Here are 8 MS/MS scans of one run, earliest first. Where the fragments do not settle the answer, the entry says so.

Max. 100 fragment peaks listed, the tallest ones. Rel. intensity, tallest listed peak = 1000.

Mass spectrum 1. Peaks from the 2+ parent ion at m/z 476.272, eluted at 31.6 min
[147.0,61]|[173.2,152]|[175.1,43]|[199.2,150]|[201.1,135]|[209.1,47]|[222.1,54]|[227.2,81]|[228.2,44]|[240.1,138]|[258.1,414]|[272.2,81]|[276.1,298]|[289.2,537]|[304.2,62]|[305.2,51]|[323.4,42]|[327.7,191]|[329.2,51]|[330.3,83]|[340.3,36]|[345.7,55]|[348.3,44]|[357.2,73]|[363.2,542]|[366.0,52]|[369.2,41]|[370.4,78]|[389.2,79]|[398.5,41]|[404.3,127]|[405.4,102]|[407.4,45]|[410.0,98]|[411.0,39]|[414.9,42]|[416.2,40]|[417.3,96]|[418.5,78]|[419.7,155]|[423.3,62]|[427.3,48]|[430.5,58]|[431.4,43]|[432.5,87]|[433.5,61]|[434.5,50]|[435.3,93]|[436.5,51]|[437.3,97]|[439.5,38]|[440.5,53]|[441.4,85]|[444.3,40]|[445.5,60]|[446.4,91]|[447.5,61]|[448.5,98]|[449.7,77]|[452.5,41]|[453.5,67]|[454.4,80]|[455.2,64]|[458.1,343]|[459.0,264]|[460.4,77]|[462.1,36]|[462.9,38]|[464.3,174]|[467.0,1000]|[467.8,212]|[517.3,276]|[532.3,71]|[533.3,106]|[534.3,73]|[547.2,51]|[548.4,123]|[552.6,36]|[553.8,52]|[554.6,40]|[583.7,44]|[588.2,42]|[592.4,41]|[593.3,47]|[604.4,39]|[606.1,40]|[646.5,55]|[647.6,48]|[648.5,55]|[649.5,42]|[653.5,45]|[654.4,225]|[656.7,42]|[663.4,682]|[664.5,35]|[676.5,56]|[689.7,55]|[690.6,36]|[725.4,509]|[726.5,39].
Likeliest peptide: LIAHLDNR (confidence 99%)
Theoretical neutral mass: 950.5298 Da
Bond coverage: 6 of 7
Neutral mass: 950.529 Da
Peak annotations:
y1	175.1
a2	199.2
b2	227.2
y2-NH3	272.2
y2	289.2
y5²⁺	327.7
y6²⁺	363.2
y3	404.3
b4-H2O	417.3
b4	435.3
prec-H2O²⁺	467.0
y4	517.3
b5	548.4
y5	654.4
b6	663.4
b6 isotope	664.5
y6	725.4
y6 isotope	726.5

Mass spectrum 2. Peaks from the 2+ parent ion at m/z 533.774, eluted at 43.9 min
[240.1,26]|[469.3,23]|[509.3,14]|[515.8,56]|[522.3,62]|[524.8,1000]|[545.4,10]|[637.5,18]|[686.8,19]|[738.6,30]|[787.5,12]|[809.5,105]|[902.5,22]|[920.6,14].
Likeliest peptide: EKATDFIDK (confidence 99%)
Theoretical neutral mass: 1065.5342 Da
Bond coverage: 4 of 8
Protein's organism: Staphylococcus aureus
Neutral mass: 1065.533 Da
Peak annotations:
b2-H2O	240.1
y8²⁺	469.3
y4	522.3
prec-H2O²⁺	524.8
b5	545.4
y6	738.6
b7-H2O	787.5
y7	809.5
b8-H2O	902.5

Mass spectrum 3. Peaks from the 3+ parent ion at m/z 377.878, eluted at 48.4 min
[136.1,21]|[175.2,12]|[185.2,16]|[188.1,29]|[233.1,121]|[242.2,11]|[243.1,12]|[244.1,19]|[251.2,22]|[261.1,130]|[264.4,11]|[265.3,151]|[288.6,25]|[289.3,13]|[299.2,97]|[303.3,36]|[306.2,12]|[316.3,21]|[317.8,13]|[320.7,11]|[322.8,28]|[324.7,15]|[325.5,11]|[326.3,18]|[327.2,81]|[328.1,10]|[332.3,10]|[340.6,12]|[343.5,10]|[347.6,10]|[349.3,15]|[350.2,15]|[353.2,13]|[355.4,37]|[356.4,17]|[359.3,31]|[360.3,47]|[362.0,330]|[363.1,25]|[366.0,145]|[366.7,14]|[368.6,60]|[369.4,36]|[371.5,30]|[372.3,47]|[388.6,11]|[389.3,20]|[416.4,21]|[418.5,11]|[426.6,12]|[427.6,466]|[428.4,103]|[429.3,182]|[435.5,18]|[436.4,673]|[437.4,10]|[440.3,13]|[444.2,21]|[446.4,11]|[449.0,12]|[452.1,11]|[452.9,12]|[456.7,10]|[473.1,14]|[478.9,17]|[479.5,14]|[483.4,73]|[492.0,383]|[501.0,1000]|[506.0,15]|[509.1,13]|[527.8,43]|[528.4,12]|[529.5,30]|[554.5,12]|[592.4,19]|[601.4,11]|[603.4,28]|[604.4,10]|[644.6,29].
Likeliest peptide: MEQVDLIKR (confidence 99%)
Theoretical neutral mass: 1130.6118 Da
Bond coverage: 7 of 8
Protein's organism: Staphylococcus aureus
Neutral mass: 1130.612 Da
Peak annotations:
a2	233.1
b2	261.1
y4²⁺	265.3
y2	303.3
y5²⁺	322.8
b3	389.3
y3	416.4
y7²⁺	436.4
y8-H2O²⁺	492.0
y8²⁺	501.0
y4	529.5
b5	603.4
b5 isotope	604.4
y5	644.6

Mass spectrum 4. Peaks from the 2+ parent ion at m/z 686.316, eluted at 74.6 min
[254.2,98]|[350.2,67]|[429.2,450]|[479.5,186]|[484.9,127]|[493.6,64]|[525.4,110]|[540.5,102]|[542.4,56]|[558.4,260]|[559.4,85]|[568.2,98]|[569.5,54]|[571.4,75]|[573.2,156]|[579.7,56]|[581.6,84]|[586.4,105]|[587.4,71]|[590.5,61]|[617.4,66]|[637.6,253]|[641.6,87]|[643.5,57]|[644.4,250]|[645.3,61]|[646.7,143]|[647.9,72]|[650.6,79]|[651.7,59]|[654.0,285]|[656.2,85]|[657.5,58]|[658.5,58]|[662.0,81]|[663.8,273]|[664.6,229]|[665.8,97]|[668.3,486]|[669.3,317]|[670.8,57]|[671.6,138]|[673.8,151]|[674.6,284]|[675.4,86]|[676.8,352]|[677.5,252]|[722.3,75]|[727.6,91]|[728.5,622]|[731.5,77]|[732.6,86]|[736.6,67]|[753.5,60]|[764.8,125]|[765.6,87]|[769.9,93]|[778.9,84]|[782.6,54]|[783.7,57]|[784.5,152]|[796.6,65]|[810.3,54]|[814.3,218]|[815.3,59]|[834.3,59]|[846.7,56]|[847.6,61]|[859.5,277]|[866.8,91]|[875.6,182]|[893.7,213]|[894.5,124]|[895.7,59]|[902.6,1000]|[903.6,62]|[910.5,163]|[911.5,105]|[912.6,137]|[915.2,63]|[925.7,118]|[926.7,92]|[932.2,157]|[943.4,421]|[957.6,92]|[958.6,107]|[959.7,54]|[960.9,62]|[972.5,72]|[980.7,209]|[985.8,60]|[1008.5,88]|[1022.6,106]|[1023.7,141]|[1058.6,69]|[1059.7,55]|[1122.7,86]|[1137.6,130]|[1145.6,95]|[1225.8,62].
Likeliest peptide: AYDYMGLEPGQK (confidence 99%)
Theoretical neutral mass: 1370.6177 Da
Bond coverage: 6 of 11
Protein's organism: Staphylococcus aureus
Neutral mass: 1370.617 Da
Peak annotations:
b3	350.2
y4	429.2
y5	558.4
y5 isotope	559.4
y10²⁺	569.5
b5	644.4
b5 isotope	645.3
prec-H2O²⁺	676.8
y7	728.5
b7	814.3
b7 isotope	815.3
y8	859.5
b8	943.4
y9	1022.6
y10	1137.6

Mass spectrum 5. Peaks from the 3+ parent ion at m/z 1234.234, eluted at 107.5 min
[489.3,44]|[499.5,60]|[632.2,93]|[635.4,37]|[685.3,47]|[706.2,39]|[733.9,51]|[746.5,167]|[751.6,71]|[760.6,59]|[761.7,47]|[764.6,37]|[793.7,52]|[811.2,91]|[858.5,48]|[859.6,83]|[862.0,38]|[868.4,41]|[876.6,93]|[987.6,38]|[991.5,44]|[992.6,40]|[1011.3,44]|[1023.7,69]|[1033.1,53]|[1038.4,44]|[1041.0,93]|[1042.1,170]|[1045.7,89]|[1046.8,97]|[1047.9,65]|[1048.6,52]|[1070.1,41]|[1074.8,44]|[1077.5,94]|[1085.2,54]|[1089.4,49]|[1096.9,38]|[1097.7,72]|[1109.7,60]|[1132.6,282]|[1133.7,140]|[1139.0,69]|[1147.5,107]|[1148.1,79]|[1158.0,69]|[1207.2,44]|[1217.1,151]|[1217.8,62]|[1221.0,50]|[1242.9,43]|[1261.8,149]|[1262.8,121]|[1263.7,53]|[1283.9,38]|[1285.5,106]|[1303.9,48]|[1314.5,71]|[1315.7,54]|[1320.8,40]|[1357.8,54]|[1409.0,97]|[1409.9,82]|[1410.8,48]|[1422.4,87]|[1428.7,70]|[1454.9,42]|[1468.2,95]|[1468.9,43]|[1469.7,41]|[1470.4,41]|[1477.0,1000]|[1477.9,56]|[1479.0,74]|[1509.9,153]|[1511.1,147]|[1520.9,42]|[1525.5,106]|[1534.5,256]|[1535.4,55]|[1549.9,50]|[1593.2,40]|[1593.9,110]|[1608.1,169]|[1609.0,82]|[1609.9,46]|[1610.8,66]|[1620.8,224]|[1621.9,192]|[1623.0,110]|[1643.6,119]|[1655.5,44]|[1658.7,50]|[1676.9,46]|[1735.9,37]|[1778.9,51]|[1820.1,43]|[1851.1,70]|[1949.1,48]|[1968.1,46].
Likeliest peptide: TEGEAFDPNIHQAVVQDDNPDFESGEITQELQK (confidence 99%)
Theoretical neutral mass: 3699.6813 Da
Bond coverage: 11 of 32
Protein's organism: Staphylococcus aureus
Neutral mass: 3699.680 Da
Peak annotations:
y4-H2O	499.5
b6	635.4
y6	746.5
y14²⁺	811.2
y7	859.6
y23³⁺	876.6
b19²⁺	1041.0
y9	1045.7
b10	1074.8
y19²⁺	1096.9
y10	1132.6
y10 isotope	1133.7
y11	1261.8
y11 isotope	1262.8
b23²⁺	1285.5
y23²⁺	1314.5
y12	1409.0
y12 isotope	1409.9
b14	1509.9
y14	1620.8
y14 isotope	1621.9
y31²⁺	1735.9

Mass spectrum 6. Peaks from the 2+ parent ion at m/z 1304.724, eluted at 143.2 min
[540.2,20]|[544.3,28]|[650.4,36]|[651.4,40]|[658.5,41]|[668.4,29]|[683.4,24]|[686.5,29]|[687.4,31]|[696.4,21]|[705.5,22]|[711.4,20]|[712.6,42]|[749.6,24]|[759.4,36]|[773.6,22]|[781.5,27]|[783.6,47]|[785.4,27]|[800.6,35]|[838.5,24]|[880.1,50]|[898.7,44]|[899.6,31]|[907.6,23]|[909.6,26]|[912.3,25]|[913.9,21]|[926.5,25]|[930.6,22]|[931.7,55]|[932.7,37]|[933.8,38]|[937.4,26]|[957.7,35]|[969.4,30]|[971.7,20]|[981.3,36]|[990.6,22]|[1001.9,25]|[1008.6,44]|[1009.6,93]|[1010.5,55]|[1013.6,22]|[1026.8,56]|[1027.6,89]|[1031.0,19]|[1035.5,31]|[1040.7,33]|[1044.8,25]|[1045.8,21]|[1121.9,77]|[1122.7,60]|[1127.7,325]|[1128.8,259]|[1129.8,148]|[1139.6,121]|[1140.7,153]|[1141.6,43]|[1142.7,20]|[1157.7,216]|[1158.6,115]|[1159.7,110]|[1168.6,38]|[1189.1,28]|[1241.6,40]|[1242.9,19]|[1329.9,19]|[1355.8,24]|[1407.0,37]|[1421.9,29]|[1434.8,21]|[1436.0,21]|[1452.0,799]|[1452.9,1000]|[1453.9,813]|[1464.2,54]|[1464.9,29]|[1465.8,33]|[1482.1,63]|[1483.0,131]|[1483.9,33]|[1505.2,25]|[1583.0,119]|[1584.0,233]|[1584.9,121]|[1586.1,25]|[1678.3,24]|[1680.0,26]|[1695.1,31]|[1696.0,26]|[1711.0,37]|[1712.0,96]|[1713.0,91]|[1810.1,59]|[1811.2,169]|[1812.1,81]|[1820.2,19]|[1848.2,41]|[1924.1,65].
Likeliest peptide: GIDSLLSIVQMPGGIPVATTAIGAAGAK (confidence 45%) or GLDSLLSIVQMPGGIPVATTAIGAAGAK (confidence 45%)
The sequence fits with Ile and with Leu.
Neutral mass: 2607.433 Da
Peak annotations, assuming the first:
b7-H2O	668.4
b7	686.5
b8-H2O	781.5
b9	898.7
b9 isotope	899.6
y11	931.7
y11 isotope	932.7
b10-H2O	1008.6
b10-NH3	1009.6
b10-NH3 isotope	1010.5
y12-NH3	1013.6
b10	1026.8
y13	1127.7
y13 isotope	1128.8
b11-H2O	1139.6
b11-NH3	1140.7
b11-NH3 isotope	1141.6
b11	1157.7
b11 isotope	1158.6
y17	1452.0
b15-NH3	1464.9
b15-NH3 isotope	1465.8
y18	1583.0
y19	1711.0
y20	1810.1

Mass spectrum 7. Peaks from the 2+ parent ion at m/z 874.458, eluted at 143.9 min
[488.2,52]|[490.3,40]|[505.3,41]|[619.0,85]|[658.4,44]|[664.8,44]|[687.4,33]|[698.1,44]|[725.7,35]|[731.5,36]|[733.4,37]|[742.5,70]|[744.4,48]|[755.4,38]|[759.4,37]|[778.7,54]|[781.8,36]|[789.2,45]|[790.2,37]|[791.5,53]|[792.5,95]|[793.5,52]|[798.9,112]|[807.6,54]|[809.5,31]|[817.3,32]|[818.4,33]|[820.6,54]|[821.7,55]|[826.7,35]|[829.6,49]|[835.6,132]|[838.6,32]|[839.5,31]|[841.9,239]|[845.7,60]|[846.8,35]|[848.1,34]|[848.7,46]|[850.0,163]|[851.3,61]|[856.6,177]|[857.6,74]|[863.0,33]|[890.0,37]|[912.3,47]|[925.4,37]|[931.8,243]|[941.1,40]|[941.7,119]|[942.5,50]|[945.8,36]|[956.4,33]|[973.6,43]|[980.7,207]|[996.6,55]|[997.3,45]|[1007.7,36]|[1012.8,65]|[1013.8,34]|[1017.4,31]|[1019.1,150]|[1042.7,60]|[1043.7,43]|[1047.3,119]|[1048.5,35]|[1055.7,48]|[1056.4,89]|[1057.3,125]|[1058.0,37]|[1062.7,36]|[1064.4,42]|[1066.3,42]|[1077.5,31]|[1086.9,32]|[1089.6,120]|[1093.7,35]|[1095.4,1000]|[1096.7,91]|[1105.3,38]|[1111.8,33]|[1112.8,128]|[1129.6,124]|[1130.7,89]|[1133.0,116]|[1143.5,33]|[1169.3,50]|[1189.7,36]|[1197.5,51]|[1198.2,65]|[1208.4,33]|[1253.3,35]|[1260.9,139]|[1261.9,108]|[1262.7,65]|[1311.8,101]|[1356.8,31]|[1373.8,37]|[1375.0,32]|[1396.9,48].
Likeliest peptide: DMQIMSTPILLLMNK (confidence 90%)
Theoretical neutral mass: 1746.9082 Da
Bond coverage: 6 of 14
Protein's organism: Staphylococcus aureus
Neutral mass: 1746.901 Da
Peak annotations:
y4	505.3
y6	731.5
y8	941.7
y8 isotope	942.5
b9	1017.4
y9	1042.7
y9 isotope	1043.7
y10-H2O	1111.8
b10-H2O or y10-NH3	1112.8
y10	1129.6
y11	1260.9
y11 isotope	1261.9

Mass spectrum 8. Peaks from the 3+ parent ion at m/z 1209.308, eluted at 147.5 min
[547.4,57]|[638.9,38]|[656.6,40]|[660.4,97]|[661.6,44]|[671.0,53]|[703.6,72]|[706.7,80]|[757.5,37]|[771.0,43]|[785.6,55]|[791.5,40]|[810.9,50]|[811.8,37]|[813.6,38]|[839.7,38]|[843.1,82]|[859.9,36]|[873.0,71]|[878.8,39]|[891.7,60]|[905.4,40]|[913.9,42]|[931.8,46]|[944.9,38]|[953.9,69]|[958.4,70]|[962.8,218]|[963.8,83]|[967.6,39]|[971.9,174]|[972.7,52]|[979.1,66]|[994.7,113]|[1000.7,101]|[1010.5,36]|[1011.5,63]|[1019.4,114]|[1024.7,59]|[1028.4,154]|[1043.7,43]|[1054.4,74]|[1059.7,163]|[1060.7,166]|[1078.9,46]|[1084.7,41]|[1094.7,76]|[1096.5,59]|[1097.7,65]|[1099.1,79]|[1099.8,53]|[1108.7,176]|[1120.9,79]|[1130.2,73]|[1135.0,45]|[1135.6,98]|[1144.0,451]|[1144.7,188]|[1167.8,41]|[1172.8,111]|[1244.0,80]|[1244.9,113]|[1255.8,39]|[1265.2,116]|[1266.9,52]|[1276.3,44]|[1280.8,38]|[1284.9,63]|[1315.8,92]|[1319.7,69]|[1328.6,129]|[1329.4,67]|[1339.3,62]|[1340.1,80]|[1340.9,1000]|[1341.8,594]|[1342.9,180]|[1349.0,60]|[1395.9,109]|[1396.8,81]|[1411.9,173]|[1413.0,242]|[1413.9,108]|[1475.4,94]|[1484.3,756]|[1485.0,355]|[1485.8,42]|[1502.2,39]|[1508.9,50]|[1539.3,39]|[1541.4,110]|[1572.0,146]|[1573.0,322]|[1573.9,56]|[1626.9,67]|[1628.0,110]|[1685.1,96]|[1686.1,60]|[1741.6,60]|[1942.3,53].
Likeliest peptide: DFVNALPTLPDSKEVESVIC[Carbamidomethyl]APAIQLDALTTAVK (confidence 90%)
Theoretical neutral mass: 3624.8961 Da
Bond coverage: 13 of 33
Protein's organism: Staphylococcus aureus
Neutral mass: 3624.902 Da
Peak annotations:
b5	547.4
b6	660.4
b6 isotope	661.6
y13²⁺	671.0
y7	703.6
y14²⁺	706.7
b7	757.5
y16²⁺	843.1
b18-H2O²⁺	962.8
b18²⁺	971.9
y19²⁺	1000.7
b19-H2O²⁺	1019.4
b19²⁺	1028.4
y10	1059.7
b21²⁺	1144.0
y11	1172.8
y12	1244.0
y25²⁺	1328.6
y13	1340.9
y13 isotope	1341.8
b26-H2O²⁺	1395.9
y14	1411.9
y15	1572.0
b15	1626.9
y16	1685.1
y16 isotope	1686.1

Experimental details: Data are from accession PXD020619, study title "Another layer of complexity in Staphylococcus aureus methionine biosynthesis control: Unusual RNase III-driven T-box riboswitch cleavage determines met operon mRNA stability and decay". In terms of species, the sample is from Staphylococcus aureus subsp. aureus str. Newman. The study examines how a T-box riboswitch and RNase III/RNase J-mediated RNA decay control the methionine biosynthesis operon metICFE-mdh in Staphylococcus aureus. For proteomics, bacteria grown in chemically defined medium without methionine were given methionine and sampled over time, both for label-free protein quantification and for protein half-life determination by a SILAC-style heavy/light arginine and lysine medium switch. Peptides were produced with trypsin as the protease. Fragmentation technique: CID. Expect fragment mass errors of up to 0.5 m/z.